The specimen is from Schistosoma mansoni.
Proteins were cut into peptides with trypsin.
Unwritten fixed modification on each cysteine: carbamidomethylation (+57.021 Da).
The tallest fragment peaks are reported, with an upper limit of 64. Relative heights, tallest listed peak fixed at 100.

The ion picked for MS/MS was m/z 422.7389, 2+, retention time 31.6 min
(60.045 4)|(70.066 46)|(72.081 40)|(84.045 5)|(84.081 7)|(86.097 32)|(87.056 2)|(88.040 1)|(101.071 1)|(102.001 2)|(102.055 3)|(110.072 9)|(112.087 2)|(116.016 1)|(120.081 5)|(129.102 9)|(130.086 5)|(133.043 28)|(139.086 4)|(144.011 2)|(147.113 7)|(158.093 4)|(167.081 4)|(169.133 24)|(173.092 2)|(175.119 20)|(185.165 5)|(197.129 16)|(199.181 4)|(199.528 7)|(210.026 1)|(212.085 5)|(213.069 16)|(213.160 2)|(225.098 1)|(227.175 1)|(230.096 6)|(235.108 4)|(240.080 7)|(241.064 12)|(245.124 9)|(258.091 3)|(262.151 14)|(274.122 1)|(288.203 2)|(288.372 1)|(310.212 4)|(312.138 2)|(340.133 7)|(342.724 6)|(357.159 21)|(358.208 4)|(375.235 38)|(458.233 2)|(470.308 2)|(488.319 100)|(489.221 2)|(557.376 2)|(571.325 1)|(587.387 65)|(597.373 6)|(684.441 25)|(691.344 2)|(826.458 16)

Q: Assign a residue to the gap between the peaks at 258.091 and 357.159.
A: Subtraction gives 99.068, which matches the residue mass of valine (V) (99.068).

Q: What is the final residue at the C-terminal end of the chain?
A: Residue: arginine (R).

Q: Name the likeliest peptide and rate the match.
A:
  CPVLISR, probability 0.98

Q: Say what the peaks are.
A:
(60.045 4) [imm S]|(70.066 46) [imm P]|(72.081 40) [imm V]|(84.045 5) [unassigned]|(84.081 7) [unassigned]|(86.097 32) [imm L/I]|(87.056 2) [unassigned]|(88.040 1) [unassigned]|(101.071 1) [unassigned]|(102.001 2) [unassigned]|(102.055 3) [unassigned]|(110.072 9) [unassigned]|(112.087 2) [imm R-NH3]|(116.016 1) [unassigned]|(120.081 5) [unassigned]|(129.102 9) [unassigned]|(130.086 5) [unassigned]|(133.043 28) [a1+]|(139.086 4) [unassigned]|(144.011 2) [unassigned]|(147.113 7) [unassigned]|(158.093 4) [y1-NH3+]|(167.081 4) [unassigned]|(169.133 24) [PV-CO internal]|(173.092 2) [unassigned]|(175.119 20) [y1+]|(185.165 5) [VL-CO internal]|(197.129 16) [PV internal]|(199.181 4) [LI-CO internal]|(199.528 7) [unassigned]|(210.026 1) [unassigned]|(212.085 5) [unassigned]|(213.069 16) [unassigned]|(213.160 2) [VL internal]|(225.098 1) [unassigned]|(227.175 1) [LI internal]|(230.096 6) [a2+]|(235.108 4) [unassigned]|(240.080 7) [b2-H2O+]|(241.064 12) [unassigned]|(245.124 9) [y2-NH3+]|(258.091 3) [b2+]|(262.151 14) [y2+]|(274.122 1) [unassigned]|(288.203 2) [unassigned]|(288.372 1) [unassigned]|(310.212 4) [PVL internal]|(312.138 2) [unassigned]|(340.133 7) [unassigned]|(342.724 6) [y6++]|(357.159 21) [b3+]|(358.208 4) [y3-NH3+]|(375.235 38) [y3+]|(458.233 2) [unassigned]|(470.308 2) [y4-H2O+]|(488.319 100) [y4+]|(489.221 2) [unassigned]|(557.376 2) [unassigned]|(571.325 1) [unassigned]|(587.387 65) [y5+]|(597.373 6) [unassigned]|(684.441 25) [y6+]|(691.344 2) [unassigned]|(826.458 16) [unassigned]

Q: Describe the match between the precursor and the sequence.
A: Theoretical m/z 422.7391; mass error -0.5 ppm.

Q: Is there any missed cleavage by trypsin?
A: None.